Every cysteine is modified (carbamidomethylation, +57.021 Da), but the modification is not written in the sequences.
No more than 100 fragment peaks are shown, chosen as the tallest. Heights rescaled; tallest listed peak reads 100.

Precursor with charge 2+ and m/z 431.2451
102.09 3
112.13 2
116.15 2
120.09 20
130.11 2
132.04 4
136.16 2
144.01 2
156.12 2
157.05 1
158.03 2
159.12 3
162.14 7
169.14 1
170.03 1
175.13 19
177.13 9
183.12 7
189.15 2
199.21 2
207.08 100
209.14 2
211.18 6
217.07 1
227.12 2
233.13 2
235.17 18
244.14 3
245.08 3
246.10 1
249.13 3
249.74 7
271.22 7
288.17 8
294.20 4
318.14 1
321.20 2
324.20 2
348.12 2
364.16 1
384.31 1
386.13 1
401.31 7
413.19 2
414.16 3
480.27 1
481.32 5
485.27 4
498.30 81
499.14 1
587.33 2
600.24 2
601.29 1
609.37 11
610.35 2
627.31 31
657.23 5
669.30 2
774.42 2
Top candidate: SFEPILR
Chance of being right: 99%
Runners-up: none in contention
Calculated mass: 860.4756 Da
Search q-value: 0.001
Annotation:
mz,ion
120.09,imm. F
175.13,y1+
207.08,a2+
235.17,b2+
249.74,y4++
271.22,y2-NH3+
288.17,y2+
401.31,y3+
481.32,y4-NH3+
498.30,y4+
499.14,y4+ 13C
609.37,y5-H2O+
627.31,y5+
669.30,b6-H2O+

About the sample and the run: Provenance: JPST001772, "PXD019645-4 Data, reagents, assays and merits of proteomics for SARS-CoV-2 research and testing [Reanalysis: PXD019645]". Cell lysates digested, fractionated, analysed by LC-MS/MS on an Orbitrap Fusion Lumos. The peptides result from digestion with trypsin. Data acquired on Orbitrap Fusion Lumos. Fragment m/z values are accurate only to about 0.5.